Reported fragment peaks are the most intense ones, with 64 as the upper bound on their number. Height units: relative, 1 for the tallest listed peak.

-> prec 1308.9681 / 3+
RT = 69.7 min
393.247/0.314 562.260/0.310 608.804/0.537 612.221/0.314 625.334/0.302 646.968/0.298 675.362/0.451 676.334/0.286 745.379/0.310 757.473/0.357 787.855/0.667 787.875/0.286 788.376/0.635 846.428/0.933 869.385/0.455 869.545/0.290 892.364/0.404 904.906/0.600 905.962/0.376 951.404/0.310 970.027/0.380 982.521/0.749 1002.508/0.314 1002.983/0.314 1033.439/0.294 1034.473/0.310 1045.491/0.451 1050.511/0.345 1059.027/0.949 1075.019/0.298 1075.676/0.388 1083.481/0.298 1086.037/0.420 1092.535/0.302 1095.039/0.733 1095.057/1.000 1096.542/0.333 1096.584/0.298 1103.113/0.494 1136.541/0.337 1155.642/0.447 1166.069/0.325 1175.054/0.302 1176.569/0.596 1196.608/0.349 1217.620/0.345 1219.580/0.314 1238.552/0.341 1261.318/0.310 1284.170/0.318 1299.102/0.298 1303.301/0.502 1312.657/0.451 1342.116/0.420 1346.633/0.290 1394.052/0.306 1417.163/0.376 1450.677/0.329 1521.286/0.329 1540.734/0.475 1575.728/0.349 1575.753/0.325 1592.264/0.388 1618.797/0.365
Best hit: [Carbamidomethyl]-IGTVSQEPILFSC[Carbamidomethyl]SIAENIAYGADDPSSVTAEEIQR (40%)
Measured neutral mass: 3923.882 Da
Interpreted peaks: 608.80 -> y_11 2+, 625.33 -> b_6-H2O, 745.38 -> y_6, 787.88 -> y_15 2+, 846.43 -> y_7, 869.39 -> y_16 2+, 904.91 -> y_17 2+, 982.52 -> b_9, 1166.07 -> y_22-H2O 2+, 1175.05 -> y_22 2+, 1303.30 -> p-NH3 3+, 1312.66 -> b_12-NH3, 1342.12 -> y_25 2+

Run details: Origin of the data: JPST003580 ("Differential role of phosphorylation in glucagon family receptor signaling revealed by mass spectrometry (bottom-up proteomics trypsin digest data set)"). The sample analysed here came from Homo sapiens. Conditions of this sample: strain: FreeStyle 293-F; material: cells; treatment: biotinylated GCGR agonist; dose: 1 µM; time: 10 min. Protease used: trypsin.